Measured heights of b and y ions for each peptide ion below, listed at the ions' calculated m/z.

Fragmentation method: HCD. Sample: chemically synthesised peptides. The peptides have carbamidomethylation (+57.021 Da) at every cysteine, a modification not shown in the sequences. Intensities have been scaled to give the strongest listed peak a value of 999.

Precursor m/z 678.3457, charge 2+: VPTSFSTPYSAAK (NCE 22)
BEGIN PEAKS
[147.113 20] [y1]
[197.128 90] [b2]
[218.150 20] [y2]
[298.176 70] [b3]
[385.208 50] [b4]
[532.277 70] [b5]
[580.285 60] [y11^2]
[619.309 30] [b6]
[628.812 999] [y12^2]
[636.335 110] [y6]
[720.356 30] [b7]
[737.383 80] [y7]
[824.415 220] [y8]
[971.483 130] [y9]
[1058.515 160] [y10]
[1159.563 220] [y11]
[1209.579 20] [b12]
[1256.616 30] [y12]
END PEAKS

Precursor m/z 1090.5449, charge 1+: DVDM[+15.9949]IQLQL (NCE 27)
BEGIN PEAKS
[260.160 110] [y2]
[330.130 100] [b3]
[373.245 50] [y3]
[477.165 869] [b4]
[501.303 260] [y4]
[590.249 719] [b5]
[614.387 60] [y5]
[718.308 749] [b6]
[761.423 20] [y6]
[831.392 999] [b7]
[876.450 20] [y7]
[959.450 260] [b8]
END PEAKS

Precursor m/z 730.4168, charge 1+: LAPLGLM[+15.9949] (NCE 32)
BEGIN PEAKS
[166.053 270] [y1]
[279.137 120] [y2]
[282.181 60] [b3]
[336.159 160] [y3]
[449.243 110] [y4]
[452.287 90] [b5]
[546.296 999] [y5]
[565.371 60] [b6]
[617.333 70] [y6]
END PEAKS